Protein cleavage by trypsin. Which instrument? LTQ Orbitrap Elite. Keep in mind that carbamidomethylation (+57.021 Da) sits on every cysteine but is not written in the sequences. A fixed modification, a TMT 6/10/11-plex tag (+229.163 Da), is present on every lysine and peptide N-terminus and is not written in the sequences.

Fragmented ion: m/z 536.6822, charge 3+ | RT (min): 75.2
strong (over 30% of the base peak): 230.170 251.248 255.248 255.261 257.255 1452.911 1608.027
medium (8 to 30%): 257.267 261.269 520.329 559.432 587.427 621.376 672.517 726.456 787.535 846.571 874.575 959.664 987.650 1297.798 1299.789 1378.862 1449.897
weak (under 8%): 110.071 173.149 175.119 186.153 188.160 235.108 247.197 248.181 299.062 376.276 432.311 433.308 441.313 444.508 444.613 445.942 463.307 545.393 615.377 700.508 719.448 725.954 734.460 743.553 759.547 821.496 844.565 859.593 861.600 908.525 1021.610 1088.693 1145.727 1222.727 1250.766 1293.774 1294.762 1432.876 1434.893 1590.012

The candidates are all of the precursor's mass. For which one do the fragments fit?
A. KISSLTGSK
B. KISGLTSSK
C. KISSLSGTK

A.

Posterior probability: 99%
Peak identities:
- 230.170: whole tag
- 376.276: y1
- 463.307: y2
- 520.329: y3
- 559.432: a1
- 587.427: b1
- 621.376: y4
- 672.517: a2
- 700.508: b2
- 734.460: y5
- 759.547: a3
- 821.496: y6
- 874.575: b4
- 908.525: y7
- 959.664: a5
- 987.650: b5
- 1021.610: y8
- 1145.727: b7
- 1608.027: prec